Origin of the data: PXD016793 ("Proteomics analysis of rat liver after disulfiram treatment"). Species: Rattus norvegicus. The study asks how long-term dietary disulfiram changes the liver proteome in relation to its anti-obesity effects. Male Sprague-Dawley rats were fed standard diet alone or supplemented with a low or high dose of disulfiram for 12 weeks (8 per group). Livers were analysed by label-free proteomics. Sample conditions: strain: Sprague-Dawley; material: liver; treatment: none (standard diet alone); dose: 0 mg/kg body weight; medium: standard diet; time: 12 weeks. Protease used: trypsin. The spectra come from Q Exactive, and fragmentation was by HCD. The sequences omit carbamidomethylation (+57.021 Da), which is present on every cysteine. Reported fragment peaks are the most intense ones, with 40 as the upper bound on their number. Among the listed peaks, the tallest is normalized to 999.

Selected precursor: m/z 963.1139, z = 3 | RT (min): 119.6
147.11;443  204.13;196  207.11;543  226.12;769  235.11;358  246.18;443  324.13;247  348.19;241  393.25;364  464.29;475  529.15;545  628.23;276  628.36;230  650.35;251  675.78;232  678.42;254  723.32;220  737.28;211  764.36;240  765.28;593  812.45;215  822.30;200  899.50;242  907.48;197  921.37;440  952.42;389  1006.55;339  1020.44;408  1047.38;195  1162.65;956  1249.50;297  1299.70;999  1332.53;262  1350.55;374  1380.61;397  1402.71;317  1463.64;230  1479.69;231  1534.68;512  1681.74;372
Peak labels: 147.11 = y(1), 204.13 = y(2), 324.13 = b(3), 628.36 = y(6), 1047.38 = b(9), 1402.71 = y(13)
Sequences that fit:
1. (fo)-GTHMENAYDFYKPNLASEYPLVDGK: very weak, 20%
2. GT(fo)HMENAYDFYKPNLASEYPLVDGK: very weak, 15%
3. something unlisted: moderate, 65%
Localization is not certain.